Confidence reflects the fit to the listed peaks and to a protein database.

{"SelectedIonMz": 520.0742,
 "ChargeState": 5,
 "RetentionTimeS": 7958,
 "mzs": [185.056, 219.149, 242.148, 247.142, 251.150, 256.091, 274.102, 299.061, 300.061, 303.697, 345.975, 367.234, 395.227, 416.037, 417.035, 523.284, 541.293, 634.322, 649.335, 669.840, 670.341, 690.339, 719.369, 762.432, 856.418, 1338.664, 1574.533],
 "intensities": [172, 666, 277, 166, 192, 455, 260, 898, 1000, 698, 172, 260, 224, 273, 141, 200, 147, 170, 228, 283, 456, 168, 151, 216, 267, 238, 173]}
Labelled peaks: 649.34 y5; 634.32 y10++; 1338.66 y11 +A; 669.84 y11++; 719.37 y12++ +V; 541.29 b5; 395.23 b4-H2O; 523.28 b5-H2O; 242.15 AVA internal; 256.09 DSA-H2O internal; 274.10 DSA internal; 670.34 y11++ 13C
Sequence: EGLLQVFVDSAVADFDKLHDLHK - probable
Elemental formula: C118H182N30O36
Theoretical neutral mass: 2595.3333 Da
Matched intensity: 36%
Cleavages seen: 5 of 22
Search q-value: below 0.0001
Taxon: Streptococcus mutans
Neutral mass: 2595.335 Da

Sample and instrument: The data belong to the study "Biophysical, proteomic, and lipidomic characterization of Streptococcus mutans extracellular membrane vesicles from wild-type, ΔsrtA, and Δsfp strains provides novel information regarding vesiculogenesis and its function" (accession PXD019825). Species sampled: Streptococcus mutans serotype C. Sample details: material: cytoplasmic membrane; medium: Terleckyj defined medium; genotype: srtA deletion. Enzyme used for proteolysis: trypsin. The instrument in this experiment was Q Exactive HF.